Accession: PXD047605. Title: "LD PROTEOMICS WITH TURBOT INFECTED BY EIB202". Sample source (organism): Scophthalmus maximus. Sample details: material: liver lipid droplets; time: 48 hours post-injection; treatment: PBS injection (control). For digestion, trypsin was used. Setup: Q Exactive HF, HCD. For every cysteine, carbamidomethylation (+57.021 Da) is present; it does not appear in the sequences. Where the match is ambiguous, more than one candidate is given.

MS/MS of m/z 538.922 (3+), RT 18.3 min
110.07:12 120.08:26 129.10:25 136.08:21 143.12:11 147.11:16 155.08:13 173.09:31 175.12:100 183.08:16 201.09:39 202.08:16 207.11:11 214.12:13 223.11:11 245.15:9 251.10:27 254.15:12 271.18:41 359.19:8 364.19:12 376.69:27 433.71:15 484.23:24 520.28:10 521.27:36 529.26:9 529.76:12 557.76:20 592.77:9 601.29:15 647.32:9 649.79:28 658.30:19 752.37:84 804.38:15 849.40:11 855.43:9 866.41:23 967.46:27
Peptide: EAVNSFTNPDHLDR - secure
PTMs: none; Calculated mass: 1613.7434 Da; Bonds covered: 8 of 13; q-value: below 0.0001; Protein match: Uncharacterized protein (F2P81_025480, A0A6A4RUN1); Order taken from the database: E1-A2, P9-D13
Ion assignments:
imm(H)	110.07
imm(F)	120.08
a2	173.09
y1	175.12
b2-H2O	183.08
b2	201.09
int(NS)	202.08
int(VN)	214.12
y6^2	376.69
y7^2	433.71
y8^2	484.23
y9^2	557.76
y10-NH3^2	592.77
y10^2	601.29
y11-NH3^2	649.79
y11^2	658.30
y6	752.37
y7	866.41
y8	967.46